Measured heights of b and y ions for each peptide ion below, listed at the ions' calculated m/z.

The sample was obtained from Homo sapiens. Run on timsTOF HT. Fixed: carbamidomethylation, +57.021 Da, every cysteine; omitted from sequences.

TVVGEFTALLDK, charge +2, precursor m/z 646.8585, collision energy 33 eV
375.224 100 y3
805.409 59 b8
807.461 19 y7
936.504 54 y8
993.525 37 y9
1092.594 23 y10

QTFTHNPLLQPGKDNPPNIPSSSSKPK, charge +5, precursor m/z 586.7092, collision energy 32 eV
409.224 95 y8(2+)
615.289 100 b5
633.357 28 y6
720.389 28 y7
817.441 28 y8
939.468 11 b8
1000.503 48 b18(2+)
1052.573 37 y20(2+)

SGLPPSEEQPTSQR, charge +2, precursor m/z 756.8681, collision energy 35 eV
355.198 74 b4
452.250 57 b5
588.310 45 y5
668.325 55 b7
845.411 100 y7
925.426 57 b9
1158.539 79 y10
1255.591 30 y11

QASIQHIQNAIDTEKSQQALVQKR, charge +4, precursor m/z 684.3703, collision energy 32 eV
400.219 62 b4
431.272 48 y3
530.341 69 y4
643.425 54 y5
665.337 48 b6
708.402 94 y12(2+)
714.462 48 y6
765.915 57 y13(2+)
822.457 100 y14(2+)
842.521 98 y7
857.976 59 y15(2+)
914.997 54 y16(2+)
970.579 54 y8
979.027 75 y17(2+)
1046.525 62 b19(2+)

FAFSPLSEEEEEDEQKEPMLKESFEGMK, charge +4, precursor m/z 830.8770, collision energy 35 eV
306.147 87 y5(2+)
366.181 62 b3
453.213 52 b4
663.350 44 b6
698.318 29 y6
827.360 24 y7
955.455 100 y8
1027.974 57 y17(2+)
1425.675 29 y12

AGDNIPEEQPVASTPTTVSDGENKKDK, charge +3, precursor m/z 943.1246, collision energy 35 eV
358.136 75 b4
471.220 33 b5
697.315 61 b7
937.479 74 y18(2+)
954.416 40 b9
1001.508 89 y19(2+)
1150.537 100 b11
1179.077 76 y22(2+)
1321.659 62 y12
1341.130 38 b26(2+)

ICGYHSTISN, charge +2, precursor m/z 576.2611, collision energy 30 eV
220.093 36 y2
331.143 25 b3
819.345 67 b7
821.379 53 y7
878.400 50 y8
932.429 100 b8
1019.461 34 b9
1038.431 42 y9

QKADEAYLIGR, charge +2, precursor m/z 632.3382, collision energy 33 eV
232.140 48 y2
328.198 82 b3
345.224 55 y3
443.225 61 b4
458.309 100 y4
572.267 16 b5
621.372 60 y5
643.305 33 b6
692.409 83 y6
806.368 17 b7
821.452 31 y7
919.452 17 b8
936.479 68 y8
1007.516 85 y9
1135.611 34 y10

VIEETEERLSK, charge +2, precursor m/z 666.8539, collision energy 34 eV
213.160 75 b2
234.145 92 y2
342.202 49 b3
471.245 63 b4
503.330 58 y4
761.415 33 y6
862.463 100 y7
991.505 44 y8
1120.548 58 y9

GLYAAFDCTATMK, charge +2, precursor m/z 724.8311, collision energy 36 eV
334.176 92 b3
379.201 29 y3
405.213 80 b4
450.238 60 y4
476.250 60 b5
551.286 71 y5
623.319 76 b6
711.316 47 y6
826.343 100 y7
898.376 44 b8
973.412 41 y8
1044.449 49 y9
1115.486 76 y10
1278.549 21 y11